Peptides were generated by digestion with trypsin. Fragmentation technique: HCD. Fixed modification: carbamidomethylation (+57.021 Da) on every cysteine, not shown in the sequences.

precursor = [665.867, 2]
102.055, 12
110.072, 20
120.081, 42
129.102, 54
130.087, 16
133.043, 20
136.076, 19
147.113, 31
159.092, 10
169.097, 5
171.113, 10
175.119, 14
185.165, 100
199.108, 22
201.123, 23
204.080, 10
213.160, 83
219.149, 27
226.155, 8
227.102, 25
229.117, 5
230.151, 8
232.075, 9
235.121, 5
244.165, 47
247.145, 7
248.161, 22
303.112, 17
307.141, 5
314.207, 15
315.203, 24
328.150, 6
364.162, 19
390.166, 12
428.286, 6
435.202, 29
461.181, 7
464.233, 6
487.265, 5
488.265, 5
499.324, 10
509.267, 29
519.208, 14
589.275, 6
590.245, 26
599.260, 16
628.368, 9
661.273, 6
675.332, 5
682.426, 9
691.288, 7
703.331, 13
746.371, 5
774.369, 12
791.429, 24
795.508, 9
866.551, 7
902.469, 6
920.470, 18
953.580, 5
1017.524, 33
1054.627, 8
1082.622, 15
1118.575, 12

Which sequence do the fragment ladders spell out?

Neutral mass 1329.719 Da (precursor m/z 665.867, 2+).

y ions read from the C-terminal end; the starting point is water plus a proton (19.018):
y1 147.113: +128.095 = K
y2 244.165: +97.052 = P
y3 315.203: +71.038 = A
y4 428.286: +113.083 = L/I
y5 499.324: +71.038 = A
y6 628.368: +129.044 = E
y7 791.429: +163.061 = Y
y8 920.470: +129.041 = E
y9 1017.524: +97.054 = P
y10 1118.575: +101.051 = T
Delta mass, final y ion to intact peptide (MH+): 212.15 = maybe L/I + V; order not shown

For the b series, read from the N-terminus and start from a proton (1.007):
b2 213.160: +212.153 = maybe L/I + V; order not shown
b3 314.207: +101.047 = T

Together the steps give <212.153>TPEYEALAPK, with each open stretch written as its mass. L is written for L/I.

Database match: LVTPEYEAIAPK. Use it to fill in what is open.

212.153 Da is LV, whose residues add up to 212.152.
The whole peptide comes to 1329.718 Da, against 1329.719 measured.

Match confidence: 99%
Fragment ions: imm. E (102.055); y1-H2O (129.102); y1-NH3 (130.087); imm. Y (136.076); y1 (147.113); int. AP (169.097); int. TP-CO (171.113); a2 (185.165); int. TP (199.108); int. VT (201.123); b2 (213.160); y2-H2O (226.155); int. PE (227.102); y2 (244.165); b3 (314.207); y3 (315.203); int. TPE (328.150); int. PEY (390.166); y4 (428.286); y5 (499.324); y9++ (509.267); int. PEYE (519.208); int. PEYEA (590.245); y6 (628.368); int. PEYEAI (703.331); y7 (791.429); y8-H2O (902.469); y8 (920.470); y9 (1017.524); y10 (1118.575)